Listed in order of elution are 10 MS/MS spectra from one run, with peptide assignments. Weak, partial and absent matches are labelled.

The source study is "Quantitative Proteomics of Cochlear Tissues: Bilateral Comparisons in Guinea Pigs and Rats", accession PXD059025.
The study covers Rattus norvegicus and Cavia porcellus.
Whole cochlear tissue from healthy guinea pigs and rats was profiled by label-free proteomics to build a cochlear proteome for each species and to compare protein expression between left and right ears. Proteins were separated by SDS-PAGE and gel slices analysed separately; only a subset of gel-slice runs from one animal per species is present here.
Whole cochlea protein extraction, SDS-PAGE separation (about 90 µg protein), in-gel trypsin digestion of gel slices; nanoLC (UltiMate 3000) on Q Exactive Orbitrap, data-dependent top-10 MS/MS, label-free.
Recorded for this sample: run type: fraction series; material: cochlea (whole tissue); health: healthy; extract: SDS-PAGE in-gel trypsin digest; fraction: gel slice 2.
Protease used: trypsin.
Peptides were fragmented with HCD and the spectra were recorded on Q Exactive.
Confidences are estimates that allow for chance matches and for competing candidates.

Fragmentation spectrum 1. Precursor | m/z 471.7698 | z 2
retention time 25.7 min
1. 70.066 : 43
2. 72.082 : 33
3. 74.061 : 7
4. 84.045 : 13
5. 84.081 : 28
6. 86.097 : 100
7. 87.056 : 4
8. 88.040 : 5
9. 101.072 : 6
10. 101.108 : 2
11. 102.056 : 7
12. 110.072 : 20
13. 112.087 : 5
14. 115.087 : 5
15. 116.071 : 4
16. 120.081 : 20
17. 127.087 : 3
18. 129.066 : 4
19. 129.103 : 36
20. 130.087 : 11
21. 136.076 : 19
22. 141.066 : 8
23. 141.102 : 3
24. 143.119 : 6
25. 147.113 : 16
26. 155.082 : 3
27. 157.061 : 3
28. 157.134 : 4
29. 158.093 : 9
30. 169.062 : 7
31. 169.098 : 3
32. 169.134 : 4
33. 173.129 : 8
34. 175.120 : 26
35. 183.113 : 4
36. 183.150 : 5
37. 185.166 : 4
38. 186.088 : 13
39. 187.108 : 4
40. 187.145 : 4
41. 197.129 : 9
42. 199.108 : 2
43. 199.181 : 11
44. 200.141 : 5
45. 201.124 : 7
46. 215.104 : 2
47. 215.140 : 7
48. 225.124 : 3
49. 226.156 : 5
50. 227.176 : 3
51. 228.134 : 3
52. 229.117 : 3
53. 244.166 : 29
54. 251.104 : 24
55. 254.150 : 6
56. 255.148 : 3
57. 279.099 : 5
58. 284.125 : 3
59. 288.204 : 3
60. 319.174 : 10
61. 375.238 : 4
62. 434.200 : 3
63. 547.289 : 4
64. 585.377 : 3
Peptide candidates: no confident match
Measured neutral mass: 941.525 Da

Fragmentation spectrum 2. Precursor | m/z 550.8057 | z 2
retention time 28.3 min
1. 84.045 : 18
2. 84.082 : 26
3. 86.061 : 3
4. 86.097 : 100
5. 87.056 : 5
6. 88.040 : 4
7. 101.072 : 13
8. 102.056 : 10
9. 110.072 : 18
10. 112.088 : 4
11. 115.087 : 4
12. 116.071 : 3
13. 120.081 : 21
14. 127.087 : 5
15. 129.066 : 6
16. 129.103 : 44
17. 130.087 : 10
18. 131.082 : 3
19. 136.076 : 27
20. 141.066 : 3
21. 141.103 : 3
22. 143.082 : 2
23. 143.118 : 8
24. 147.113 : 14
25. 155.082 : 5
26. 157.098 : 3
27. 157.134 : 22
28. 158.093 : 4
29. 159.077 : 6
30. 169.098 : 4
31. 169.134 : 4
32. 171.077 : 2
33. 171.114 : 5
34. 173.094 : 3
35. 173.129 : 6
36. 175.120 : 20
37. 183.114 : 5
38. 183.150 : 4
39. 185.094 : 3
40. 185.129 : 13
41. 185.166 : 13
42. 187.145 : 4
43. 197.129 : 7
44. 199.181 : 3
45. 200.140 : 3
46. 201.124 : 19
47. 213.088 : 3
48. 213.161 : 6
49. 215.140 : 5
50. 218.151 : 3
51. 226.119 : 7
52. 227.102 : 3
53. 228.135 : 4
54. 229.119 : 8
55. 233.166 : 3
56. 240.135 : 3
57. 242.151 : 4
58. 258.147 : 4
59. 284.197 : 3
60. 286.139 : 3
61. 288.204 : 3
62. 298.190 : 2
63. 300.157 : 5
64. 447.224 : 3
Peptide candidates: no peptide assigned
Measured neutral mass: 1099.597 Da

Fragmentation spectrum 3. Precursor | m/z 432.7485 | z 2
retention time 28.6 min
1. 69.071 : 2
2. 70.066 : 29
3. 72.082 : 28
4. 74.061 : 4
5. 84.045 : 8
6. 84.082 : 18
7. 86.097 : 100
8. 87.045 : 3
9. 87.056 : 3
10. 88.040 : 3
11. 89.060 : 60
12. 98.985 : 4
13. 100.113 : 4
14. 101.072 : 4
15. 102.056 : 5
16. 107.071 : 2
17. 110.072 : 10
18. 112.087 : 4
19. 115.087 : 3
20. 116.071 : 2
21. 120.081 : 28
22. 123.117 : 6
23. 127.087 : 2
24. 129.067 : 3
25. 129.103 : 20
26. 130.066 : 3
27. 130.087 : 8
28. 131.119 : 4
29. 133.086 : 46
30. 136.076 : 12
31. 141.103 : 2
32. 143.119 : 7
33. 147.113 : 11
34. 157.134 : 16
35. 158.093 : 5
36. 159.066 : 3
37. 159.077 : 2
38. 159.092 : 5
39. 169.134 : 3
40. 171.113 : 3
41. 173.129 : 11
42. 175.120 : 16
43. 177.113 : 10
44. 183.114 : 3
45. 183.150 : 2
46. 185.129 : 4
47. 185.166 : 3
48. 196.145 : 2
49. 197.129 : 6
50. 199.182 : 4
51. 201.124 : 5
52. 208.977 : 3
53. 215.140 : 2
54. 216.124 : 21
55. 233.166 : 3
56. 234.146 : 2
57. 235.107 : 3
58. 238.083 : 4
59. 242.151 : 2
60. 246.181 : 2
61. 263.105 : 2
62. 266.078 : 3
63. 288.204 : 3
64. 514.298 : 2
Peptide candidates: no peptide assigned
Measured neutral mass: 863.482 Da

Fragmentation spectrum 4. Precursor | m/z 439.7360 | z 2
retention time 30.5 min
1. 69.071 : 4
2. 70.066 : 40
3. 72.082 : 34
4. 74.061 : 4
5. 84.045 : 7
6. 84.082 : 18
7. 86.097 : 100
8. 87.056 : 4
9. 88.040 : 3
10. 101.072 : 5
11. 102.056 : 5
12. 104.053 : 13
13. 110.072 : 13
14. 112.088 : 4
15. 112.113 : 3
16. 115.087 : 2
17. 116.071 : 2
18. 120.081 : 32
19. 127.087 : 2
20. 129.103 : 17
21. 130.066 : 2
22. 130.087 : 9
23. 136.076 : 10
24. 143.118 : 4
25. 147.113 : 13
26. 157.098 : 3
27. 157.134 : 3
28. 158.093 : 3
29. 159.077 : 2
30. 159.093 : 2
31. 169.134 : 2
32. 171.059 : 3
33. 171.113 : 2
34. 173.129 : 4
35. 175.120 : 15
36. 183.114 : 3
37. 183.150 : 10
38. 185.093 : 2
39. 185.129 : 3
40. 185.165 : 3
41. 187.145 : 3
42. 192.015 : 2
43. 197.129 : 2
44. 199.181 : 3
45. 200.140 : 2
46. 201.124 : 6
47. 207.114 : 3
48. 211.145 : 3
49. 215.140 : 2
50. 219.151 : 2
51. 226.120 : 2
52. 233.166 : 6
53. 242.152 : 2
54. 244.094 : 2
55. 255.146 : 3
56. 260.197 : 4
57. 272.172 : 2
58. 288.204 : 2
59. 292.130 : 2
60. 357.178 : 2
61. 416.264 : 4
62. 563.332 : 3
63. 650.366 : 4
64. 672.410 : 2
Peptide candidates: {"MPAYQIR": "very low"}
Measured neutral mass: 877.457 Da
Annotated peaks: 175.120 = y1 +R; 288.204 = y2 +I; 416.264 = y3 +Q; 650.366 = y5 +AY; 158.093 = y1-NH3; 70.066 = imm(P); 84.045 = imm(Q-NH3); 86.097 = imm(L/I); 101.072 = imm(Q); 104.053 = imm(M); 112.088 = imm(R-NH3); 136.076 = imm(Y)

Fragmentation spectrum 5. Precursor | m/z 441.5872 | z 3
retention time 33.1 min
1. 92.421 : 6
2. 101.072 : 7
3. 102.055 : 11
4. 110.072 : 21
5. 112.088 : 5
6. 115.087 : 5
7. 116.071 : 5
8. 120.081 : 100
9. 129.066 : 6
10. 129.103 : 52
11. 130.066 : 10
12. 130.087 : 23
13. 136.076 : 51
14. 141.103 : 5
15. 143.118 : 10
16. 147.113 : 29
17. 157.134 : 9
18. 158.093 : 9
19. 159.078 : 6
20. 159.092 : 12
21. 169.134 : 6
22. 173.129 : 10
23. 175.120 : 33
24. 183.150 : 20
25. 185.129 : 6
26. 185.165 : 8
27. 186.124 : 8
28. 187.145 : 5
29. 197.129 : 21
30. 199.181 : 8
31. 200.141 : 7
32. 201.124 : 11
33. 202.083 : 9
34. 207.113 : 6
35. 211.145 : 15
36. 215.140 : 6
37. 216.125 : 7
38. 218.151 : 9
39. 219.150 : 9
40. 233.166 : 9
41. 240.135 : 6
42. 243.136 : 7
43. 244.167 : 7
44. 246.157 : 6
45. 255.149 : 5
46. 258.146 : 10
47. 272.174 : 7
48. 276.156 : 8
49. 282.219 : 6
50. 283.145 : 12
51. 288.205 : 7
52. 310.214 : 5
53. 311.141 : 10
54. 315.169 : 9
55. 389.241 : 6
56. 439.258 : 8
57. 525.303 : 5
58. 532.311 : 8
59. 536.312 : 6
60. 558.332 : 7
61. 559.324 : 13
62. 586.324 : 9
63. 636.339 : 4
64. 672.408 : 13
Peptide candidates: {"GKEPLVYFIEK": "high"}
Share of listed intensity explained: 44%
Bonds covered: 7 of 10
Measured neutral mass: 1321.740 Da
Order not fixed by the main ion series: G1-K2, P4-L5, V6-Y7
Annotated peaks: 147.113 = y1 +K; 276.156 = y2 +E; 389.241 = y3 +I; 536.312 = y4 +F; 186.124 = b2 +GK; 315.169 = b3 +E; 525.303 = b5 +PL; 129.103 = y1-H2O; 130.087 = y1-NH3; 258.146 = y2-H2O; 130.066 = y2-NH3++; 310.214 = PLV internal; 439.258 = EPLV internal; 102.055 = imm(E); 120.081 = imm(F); 136.076 = imm(Y)

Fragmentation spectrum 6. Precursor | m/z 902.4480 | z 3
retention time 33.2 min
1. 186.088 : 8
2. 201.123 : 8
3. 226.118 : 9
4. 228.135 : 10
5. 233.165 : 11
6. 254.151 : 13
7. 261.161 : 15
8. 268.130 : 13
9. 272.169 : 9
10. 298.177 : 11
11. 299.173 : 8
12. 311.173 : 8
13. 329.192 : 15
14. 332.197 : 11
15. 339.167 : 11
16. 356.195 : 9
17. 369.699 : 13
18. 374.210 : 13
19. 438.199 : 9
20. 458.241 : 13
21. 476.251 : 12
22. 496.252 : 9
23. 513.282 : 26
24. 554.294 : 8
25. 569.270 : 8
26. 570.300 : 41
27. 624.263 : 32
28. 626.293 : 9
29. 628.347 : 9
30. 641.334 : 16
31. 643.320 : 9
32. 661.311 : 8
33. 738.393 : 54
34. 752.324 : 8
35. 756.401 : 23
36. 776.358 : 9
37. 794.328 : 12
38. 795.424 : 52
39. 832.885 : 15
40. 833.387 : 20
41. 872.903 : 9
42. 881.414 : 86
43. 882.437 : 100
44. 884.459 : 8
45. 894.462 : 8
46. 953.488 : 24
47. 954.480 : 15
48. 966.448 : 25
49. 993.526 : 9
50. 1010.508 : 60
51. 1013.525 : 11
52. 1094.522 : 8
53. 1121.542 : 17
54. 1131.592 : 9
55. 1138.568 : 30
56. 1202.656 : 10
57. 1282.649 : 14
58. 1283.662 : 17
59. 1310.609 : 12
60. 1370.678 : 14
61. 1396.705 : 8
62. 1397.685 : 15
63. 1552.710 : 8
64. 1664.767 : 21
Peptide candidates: unknown
Measured neutral mass: 2704.322 Da

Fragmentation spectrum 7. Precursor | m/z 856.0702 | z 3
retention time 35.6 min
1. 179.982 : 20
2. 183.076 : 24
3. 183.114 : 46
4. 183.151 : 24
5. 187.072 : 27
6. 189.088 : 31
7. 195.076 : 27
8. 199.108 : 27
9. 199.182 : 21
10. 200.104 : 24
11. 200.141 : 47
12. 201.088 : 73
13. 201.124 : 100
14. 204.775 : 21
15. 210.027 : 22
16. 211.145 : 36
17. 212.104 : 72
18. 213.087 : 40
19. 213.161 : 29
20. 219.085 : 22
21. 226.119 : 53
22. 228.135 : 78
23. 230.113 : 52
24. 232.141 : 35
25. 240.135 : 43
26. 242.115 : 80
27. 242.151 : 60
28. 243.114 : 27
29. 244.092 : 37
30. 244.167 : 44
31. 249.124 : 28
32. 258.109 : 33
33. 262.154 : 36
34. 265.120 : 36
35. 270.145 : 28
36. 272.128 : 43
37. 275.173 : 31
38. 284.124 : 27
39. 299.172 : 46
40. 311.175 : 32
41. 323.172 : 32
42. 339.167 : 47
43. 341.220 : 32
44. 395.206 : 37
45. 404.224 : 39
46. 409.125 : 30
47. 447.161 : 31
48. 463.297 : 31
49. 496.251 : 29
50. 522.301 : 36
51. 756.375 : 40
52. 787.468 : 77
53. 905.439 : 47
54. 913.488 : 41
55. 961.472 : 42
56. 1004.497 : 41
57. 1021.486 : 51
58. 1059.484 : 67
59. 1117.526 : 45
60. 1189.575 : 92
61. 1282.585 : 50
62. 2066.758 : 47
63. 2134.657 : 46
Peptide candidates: {"ADGESRLSEGGNQHHSWLRGC(cam)GR": "low"}
Measured neutral mass: 2565.189 Da
Annotated peaks: 232.141 = y2 +GR; 496.251 = y8++; 187.072 = b2 +AD; 244.092 = b3 +G; 1059.484 = b11

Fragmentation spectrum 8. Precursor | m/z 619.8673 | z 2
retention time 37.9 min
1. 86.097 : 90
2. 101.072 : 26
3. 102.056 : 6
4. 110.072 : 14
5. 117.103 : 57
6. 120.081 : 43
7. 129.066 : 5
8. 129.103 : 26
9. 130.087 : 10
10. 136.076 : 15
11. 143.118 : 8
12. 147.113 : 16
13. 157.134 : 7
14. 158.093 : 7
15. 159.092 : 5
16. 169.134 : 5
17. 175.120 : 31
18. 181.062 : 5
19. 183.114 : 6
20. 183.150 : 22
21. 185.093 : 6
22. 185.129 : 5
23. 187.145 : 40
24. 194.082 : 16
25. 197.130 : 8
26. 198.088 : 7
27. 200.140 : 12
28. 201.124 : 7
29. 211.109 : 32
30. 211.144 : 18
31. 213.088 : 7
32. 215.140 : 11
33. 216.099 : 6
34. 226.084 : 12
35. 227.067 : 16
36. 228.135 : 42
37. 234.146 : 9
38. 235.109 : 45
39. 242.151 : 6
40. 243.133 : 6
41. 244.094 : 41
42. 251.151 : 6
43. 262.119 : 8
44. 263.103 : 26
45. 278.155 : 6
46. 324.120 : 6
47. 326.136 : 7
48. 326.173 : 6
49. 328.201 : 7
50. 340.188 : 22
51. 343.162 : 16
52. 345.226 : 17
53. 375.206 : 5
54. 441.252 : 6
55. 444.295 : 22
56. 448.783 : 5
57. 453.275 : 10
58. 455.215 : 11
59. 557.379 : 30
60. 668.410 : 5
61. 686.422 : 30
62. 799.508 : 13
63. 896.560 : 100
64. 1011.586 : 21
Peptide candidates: no peptide assigned
Measured neutral mass: 1237.720 Da

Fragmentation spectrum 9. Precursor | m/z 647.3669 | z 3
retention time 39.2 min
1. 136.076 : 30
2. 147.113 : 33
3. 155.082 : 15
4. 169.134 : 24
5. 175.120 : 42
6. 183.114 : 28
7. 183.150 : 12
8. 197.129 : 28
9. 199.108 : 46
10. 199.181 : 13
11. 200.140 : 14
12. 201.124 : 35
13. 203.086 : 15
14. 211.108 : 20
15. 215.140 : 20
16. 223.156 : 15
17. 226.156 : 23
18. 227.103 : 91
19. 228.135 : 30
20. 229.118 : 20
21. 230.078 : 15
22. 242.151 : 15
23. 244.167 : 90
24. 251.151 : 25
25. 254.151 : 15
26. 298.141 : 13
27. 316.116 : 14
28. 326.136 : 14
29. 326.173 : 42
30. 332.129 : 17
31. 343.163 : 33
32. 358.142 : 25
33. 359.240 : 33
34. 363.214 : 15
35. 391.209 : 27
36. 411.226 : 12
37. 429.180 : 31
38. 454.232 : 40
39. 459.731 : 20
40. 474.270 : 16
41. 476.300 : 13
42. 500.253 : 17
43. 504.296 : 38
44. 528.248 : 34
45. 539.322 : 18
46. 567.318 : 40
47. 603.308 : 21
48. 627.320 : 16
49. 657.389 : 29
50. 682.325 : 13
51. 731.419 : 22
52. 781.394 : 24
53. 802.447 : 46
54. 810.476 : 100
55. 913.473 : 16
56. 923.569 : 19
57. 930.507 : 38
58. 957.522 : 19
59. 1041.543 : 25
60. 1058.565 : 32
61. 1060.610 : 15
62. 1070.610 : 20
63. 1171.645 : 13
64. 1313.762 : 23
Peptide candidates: no peptide assigned
Measured neutral mass: 1939.079 Da
Seems to contain ions of: LNDLEDALQQAKEDLAR [z=3] - 175.120 = y1; 228.135 = b2; 343.163 = b3; 359.240 = y3; 474.270 = y4; 603.308 = y5; 802.447 = y7; 1058.565 = y9; 1171.645 = y10

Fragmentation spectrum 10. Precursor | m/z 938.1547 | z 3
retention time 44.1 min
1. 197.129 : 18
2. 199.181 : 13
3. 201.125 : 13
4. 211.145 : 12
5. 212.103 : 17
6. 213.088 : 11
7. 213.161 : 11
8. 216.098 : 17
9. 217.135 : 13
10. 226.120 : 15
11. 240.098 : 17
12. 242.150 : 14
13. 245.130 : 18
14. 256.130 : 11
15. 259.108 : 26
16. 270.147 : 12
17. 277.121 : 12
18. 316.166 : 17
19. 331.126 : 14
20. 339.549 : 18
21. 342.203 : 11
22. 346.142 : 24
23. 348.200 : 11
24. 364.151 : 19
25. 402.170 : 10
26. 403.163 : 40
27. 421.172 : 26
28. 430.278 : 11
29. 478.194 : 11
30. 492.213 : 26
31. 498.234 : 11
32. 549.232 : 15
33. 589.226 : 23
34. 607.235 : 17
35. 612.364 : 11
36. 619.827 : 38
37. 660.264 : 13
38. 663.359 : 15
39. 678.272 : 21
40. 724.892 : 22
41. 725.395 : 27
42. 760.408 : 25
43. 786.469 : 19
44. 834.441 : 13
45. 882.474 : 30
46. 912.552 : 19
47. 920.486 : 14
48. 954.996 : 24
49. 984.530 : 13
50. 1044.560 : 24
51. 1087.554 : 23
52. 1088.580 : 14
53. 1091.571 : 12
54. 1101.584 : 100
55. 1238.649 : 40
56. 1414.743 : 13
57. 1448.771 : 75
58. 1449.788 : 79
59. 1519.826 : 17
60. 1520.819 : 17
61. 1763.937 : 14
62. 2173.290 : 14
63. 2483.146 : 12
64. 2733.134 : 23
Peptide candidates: not identified
Measured neutral mass: 2811.442 Da